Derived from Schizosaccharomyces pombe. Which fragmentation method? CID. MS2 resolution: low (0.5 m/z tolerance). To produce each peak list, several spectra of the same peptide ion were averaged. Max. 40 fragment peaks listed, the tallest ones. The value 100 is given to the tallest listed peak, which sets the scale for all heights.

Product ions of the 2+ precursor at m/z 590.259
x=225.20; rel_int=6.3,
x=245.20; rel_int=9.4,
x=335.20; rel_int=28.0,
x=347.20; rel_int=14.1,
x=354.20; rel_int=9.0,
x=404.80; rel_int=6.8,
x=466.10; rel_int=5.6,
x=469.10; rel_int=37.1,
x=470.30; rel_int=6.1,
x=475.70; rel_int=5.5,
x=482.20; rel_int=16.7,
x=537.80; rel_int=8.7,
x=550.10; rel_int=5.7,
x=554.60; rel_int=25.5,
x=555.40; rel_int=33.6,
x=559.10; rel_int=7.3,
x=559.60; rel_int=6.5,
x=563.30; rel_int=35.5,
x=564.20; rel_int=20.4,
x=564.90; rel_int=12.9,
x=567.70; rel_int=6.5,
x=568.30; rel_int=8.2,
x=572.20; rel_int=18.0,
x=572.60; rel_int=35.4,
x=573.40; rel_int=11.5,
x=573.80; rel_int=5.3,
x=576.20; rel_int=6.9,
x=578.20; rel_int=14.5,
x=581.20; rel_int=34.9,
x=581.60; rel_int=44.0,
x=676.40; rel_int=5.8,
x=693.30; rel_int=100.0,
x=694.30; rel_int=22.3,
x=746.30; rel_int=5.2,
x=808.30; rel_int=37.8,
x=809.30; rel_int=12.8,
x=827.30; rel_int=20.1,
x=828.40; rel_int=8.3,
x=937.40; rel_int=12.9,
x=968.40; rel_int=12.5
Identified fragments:
* 335.20 = y(2) +C[+57.0215]R
* 482.20 = y(3) +F
* 693.30 = y(5) +PN
* 347.20 = y(5)²⁺
* 808.30 = y(6) +D
* 404.80 = y(6)²⁺
* 937.40 = y(7) +E
* 578.20 = y(4)-H2O
* 676.40 = y(5)-NH3
* 225.20 = b(2)-H2O
* 354.20 = b(3)-H2O
* 827.30 = b(7)-H2O
* 469.10 = y(7)²⁺ or b(4)-H2O
* 581.60 = prec-H2O²⁺
* 694.30 = y(5) 13C
* 809.30 = y(6) 13C
* 828.40 = b(7)-H2O 13C
Assignment: ELEDPNFC[+57.0215]R
Chance of being right: 99%
Modified residues: carbamidomethylation on C8
Monoisotopic mass: 1178.5026 Da
Matched intensity: 55%
Backbone bonds with an ion: 5 of 8
Protein: U3 small nucleolar RNA-associated protein 22 (utp22, O94676)
Location: 466-474
Taxon: Schizosaccharomyces pombe
Residues the ladder does not order: E1-L2, P5-N6, C8-R9